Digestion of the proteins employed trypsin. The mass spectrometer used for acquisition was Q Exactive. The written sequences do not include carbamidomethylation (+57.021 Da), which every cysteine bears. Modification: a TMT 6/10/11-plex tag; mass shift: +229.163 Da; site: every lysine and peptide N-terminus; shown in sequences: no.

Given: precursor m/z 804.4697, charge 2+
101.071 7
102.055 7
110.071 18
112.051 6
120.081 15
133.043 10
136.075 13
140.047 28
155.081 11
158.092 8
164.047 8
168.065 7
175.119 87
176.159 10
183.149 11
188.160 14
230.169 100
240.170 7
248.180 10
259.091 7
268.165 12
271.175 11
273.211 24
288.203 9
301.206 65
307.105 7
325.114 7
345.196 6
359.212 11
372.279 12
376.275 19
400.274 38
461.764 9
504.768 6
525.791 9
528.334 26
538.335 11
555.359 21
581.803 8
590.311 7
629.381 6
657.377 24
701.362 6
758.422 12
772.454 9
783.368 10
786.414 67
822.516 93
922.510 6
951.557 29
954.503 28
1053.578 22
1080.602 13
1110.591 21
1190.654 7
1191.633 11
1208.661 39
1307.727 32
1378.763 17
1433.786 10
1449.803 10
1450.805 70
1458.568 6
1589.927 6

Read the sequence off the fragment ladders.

The 2+ precursor ion, m/z 804.4697, has neutral mass 1606.925 Da.

The y-ion series, read from the C-terminus, with a start of 19.018 (water plus a proton):
y1 175.119: +156.101 = R
y2 288.203: +113.084 = L/I
y(n) 555.359: +267.156 = unidentified residues
y(n) 822.516: +267.157 = unidentified residues
y(n) 951.557: +129.041 = E
y(n) 1080.602: +129.045 = E
y(n) 1208.661: +128.059 = Q
y(n) 1307.727: +99.066 = V
Remainder from the last y ion to MH+: 300.21 = A with the terminal +229.16

Take a proton (1.007) as the start and read the b series from the N-terminus:
b1 301.206: +300.199 = A with the terminal +229.16
b2 400.274: +99.068 = V
b3 528.334: +128.060 = Q
b4 657.377: +129.043 = E
b5 786.414: +129.037 = E
b7 954.503: +168.089 = a gap that fits A + P (order open)
b8 1053.578: +99.075 = V
b9 1110.591: +57.013 = G

The complement of y 288.203 lies 210.15 from b 1110.591: a gap that fits L/I + P (order open)

From these steps alone: AVQEE(168.089 Da)VG(210.15 Da)LR. L stands for leucine or isoleucine, which have the same mass.

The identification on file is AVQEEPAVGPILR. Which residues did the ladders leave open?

The gap of 168.089 is PA, calculated 168.090.
The gap of 210.15 is PI, calculated 210.137.
The whole peptide comes to 1606.925 Da, against 1606.925 measured.

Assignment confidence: secure, 99%
Matched peaks: immonium Q (101.071), immonium E (102.055), int(GP) (155.081), y1-NH3 (158.092), y1 (175.119), intact tag (230.169), int(EE) (259.091), int(PAV) (268.165), y2-NH3 (271.175), a1 (273.211), y2 (288.203), b1 (301.206), a2 (372.279), b2 (400.274), b3 (528.334), y5-NH3 (538.335), y5 (555.359), a4 (629.381), b4 (657.377), a5 (758.422), b5 (786.414), y8 (822.516), y9 (951.557), b7 (954.503), b8 (1053.578), y10 (1080.602), b9 (1110.591), y11-H2O (1190.654), y11-NH3 (1191.633), y11 (1208.661), y12 (1307.727)